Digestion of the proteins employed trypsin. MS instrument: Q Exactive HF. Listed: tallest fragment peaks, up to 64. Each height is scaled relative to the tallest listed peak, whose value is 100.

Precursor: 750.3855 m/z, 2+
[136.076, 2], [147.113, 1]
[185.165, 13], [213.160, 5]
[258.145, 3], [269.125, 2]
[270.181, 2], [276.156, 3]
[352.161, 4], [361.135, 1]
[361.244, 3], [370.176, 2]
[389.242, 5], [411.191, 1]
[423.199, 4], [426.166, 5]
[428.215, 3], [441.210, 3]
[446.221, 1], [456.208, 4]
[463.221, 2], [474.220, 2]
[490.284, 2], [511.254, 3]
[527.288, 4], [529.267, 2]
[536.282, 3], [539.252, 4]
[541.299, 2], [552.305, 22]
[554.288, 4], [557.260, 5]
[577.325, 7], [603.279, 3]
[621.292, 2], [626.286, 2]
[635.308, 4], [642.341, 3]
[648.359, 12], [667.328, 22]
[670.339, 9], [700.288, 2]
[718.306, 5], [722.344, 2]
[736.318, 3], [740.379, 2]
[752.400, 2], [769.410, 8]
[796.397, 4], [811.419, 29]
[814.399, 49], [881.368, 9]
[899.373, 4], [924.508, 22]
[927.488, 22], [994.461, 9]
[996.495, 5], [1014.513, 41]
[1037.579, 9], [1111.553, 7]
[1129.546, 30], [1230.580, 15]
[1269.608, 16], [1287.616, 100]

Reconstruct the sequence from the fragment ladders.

For the precursor at m/z 750.3855 in charge state 2+, the neutral mass is 1498.756 Da.

The y ions, taken from the C-terminus, build up from water plus a proton (19.018):
y1 147.113: +128.095 = K
y2 276.156: +129.043 = E
y3 389.242: +113.086 = L/I
y4 552.305: +163.063 = Y
y5 667.328: +115.023 = D
y6 814.399: +147.071 = F
y7 927.488: +113.089 = L/I
y8 1014.513: +87.025 = S
y9 1129.546: +115.033 = D
y10 1230.580: +101.034 = T
y11 1287.616: +57.036 = G
What is left from the last y ion to MH+: 212.15 = a gap, perhaps L/I + V

Starting from a proton (1.007), the b series reads from the N-terminus:
b2 213.160: +212.153 = a gap, perhaps L/I + V
b3 270.181: +57.021 = G

These steps get as far as (212.153 Da)GTDSLFDYLEK, leaving the gaps open. Each L may be isoleucine.

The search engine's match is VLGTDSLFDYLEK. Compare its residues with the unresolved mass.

212.153 = VL (calculated 212.152)
Total: 1498.756 Da calculated, 1498.756 Da from the precursor.

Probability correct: 99%
Peak assignments: y1 at 147.113 | y2 at 276.156 | y3 at 389.242 | y4 at 552.305 | y5 at 667.328 | y6 at 814.399 | y7 at 927.488 | y8 at 1014.513 | y9 at 1129.546 | y10 at 1230.580 | y11 at 1287.616 | b2 at 213.160 | b3 at 270.181 | y2-18 at 258.145 | y6-18 at 796.397 | y8-18 at 996.495 | y11-18 at 1269.608 | y11-18(2+) at 635.308 | a2 at 185.165 | int GTDS at 361.135 | int FDY at 426.166 | int DSLF at 463.221 | int LFDY at 539.252 | imm(Y) at 136.076